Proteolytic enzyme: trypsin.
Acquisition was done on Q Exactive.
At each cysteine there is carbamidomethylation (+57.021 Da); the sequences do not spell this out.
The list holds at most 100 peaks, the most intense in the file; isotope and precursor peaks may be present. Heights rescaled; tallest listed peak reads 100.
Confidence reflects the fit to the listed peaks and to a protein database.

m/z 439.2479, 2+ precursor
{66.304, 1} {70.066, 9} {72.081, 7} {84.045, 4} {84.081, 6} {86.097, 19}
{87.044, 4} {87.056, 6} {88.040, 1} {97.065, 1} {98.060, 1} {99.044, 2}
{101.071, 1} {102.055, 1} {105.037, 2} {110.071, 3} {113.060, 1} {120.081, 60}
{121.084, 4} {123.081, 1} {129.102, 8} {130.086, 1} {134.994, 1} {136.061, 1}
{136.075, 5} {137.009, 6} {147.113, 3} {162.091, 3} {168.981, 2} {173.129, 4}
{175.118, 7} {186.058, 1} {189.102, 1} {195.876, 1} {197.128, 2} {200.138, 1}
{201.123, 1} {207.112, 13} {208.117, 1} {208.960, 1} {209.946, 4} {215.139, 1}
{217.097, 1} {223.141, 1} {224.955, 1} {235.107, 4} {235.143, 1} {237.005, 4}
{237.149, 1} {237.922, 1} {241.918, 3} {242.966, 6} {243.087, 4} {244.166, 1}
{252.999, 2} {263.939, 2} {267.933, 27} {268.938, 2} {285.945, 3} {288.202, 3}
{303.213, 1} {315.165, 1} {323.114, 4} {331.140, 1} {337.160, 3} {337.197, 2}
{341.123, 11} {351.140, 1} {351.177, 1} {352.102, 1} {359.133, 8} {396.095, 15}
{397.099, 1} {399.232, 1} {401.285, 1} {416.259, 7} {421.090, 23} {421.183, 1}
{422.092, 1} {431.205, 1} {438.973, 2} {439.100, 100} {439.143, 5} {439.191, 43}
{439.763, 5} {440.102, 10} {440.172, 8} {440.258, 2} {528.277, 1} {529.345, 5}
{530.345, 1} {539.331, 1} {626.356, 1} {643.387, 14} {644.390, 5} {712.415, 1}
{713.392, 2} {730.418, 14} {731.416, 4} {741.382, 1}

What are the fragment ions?
175.12 = y(1)+ +R; 288.20 = y(2)+ +I; 416.26 = y(3)+ +Q; 529.35 = y(4)+ +L; 643.39 = y(5)+ +N; 730.42 = y(6)+ +S; 235.11 = b(2)+ +FS; 399.23 = y(3)-NH3+; 626.36 = y(5)-NH3+; 712.42 = y(6)-H2O+; 713.39 = y(6)-NH3+; 217.10 = b(2)-H2O+; 331.14 = b(3)-H2O+; 207.11 = a(2)+; 315.17 = int SNL; 84.05 = imm. Q-NH3; 86.10 = imm. L/I; 87.06 = imm. N; 101.07 = imm. Q; 120.08 = imm. F; 121.08 = imm. F 13C; 208.12 = a(2)+ 13C; 530.35 = y(4)+ 13C; 644.39 = y(5)+ 13C; 731.42 = y(6)+ 13C

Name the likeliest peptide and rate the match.
FSNLQIR
Match probability: 0.99

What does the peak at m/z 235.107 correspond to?
Ion b(2)+ is the peak at m/z 235.107: the first 2 residues (FS), charge 1+.